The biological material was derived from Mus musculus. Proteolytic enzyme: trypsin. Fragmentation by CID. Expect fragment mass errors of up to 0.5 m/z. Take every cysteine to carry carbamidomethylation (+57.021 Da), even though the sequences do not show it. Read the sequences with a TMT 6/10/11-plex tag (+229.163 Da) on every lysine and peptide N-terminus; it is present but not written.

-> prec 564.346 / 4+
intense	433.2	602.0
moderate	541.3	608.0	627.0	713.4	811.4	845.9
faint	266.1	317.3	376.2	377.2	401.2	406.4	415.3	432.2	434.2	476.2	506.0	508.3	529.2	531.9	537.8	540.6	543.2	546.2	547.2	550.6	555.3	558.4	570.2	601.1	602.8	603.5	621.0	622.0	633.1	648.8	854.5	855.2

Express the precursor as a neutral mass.
2253.355 Da, found by subtracting 1.00728 from the m/z and multiplying the difference by 4.

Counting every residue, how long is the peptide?
Residue count: 15.

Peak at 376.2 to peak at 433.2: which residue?
The gap amounts to 57.0; the matching residue is glycine (G) at residue mass 57.0.

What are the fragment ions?
433.2: y(2) | 713.4: b(9) 2+ | 811.4: b(11) 2+ or y(6)-H2O | 845.9: b(12)-H2O 2+ | 434.2: y(2) isotope | 376.2: y(1) | 633.1: y(4) | 317.3: y(4) 2+ | 546.2: y(3) | 648.8: b(8) 2+ | 855.2: b(12) 2+ | 547.2: y(3) isotope | 377.2: y(1) isotope

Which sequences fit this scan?
KVDPPTTVEPVSLGK (0.99)

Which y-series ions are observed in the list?
y1, y2, y3 and y4.